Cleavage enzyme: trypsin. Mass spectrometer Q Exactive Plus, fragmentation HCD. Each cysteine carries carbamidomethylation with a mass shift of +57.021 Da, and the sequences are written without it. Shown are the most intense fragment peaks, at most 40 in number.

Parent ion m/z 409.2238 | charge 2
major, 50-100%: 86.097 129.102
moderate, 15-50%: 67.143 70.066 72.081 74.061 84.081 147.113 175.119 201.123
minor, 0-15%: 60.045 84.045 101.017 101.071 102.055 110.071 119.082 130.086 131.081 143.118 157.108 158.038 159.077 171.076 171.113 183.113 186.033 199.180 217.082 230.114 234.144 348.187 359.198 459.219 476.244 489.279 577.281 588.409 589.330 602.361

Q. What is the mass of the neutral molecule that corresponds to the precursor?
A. 816.433 Da, i.e. (m/z − 1.00728) × 2.

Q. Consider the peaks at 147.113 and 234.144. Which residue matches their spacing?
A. Taking the difference yields 87.031, in agreement with serine (S), residue mass 87.032.

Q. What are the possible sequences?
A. {"EVIQNSK": "99%"}

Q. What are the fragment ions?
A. 60.045 is imm S, 72.081 is imm V, 84.045 is imm E-H2O, 84.081 is imm K-NH3, 86.097 is imm L/I, 101.071 is imm Q, 102.055 is a1, 129.102 is y1-H2O, 130.086 is y1-NH3, 147.113 is y1, 201.123 is a2, 230.114 is y4-NH3 2+, 234.144 is y2, 348.187 is y3, 459.219 is y4-NH3, 476.244 is y4, 589.330 is y5